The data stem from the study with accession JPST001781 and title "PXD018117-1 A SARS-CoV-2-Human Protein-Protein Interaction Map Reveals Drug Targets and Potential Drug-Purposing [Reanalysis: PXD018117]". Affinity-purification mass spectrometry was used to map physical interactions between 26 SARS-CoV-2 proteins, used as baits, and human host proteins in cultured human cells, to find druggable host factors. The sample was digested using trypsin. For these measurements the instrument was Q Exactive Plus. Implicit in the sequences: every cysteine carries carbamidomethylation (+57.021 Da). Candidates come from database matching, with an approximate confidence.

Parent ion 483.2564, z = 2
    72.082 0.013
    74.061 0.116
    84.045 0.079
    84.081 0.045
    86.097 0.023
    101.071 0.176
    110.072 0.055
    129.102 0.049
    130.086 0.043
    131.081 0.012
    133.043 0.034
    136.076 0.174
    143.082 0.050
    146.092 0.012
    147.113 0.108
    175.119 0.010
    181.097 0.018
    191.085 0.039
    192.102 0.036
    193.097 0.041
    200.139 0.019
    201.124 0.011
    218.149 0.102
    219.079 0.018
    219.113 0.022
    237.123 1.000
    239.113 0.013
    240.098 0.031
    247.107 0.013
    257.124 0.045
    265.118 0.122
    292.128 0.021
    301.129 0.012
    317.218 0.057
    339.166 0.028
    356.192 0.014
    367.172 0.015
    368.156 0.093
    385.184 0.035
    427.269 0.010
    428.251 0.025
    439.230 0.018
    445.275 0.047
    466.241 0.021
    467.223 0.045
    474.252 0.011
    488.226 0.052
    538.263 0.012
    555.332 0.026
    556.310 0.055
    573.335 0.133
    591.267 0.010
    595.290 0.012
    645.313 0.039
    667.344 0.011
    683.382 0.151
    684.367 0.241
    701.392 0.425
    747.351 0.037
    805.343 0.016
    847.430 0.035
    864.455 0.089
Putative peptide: TYQQQVAK (confidence 99%)
Chemical formula: C42H68N12O14 | Calculated monoisotopic mass: 964.4978 Da | Intensity explained: 77% | Bond coverage: 7 of 7 | Neutral mass: 964.498 Da | Order not shown by the fragments: none
Assignments: 72.08 is imm. V, 74.06 is a1, 84.05 is imm. Q-NH3, 84.08 is imm. K-NH3, 101.07 is imm. Q, 129.10 is y1-H2O, 130.09 is y1-NH3, 136.08 is imm. Y, 147.11 is y1, 200.14 is y2-H2O, 201.12 is y2-NH3, 218.15 is y2, 237.12 is a2, 247.11 is b2-H2O, 257.12 is internal QQ, 265.12 is b2, 292.13 is internal YQ, 317.22 is y3, 356.19 is internal QQV, 385.18 is internal QQQ, 427.27 is y4-H2O, 428.25 is y4-NH3, 445.28 is y4, 474.25 is precursor-H2O 2+, 556.31 is y5-NH3, 573.34 is y5, 684.37 is y6-NH3, 701.39 is y6, 847.43 is y7-NH3, 864.46 is y7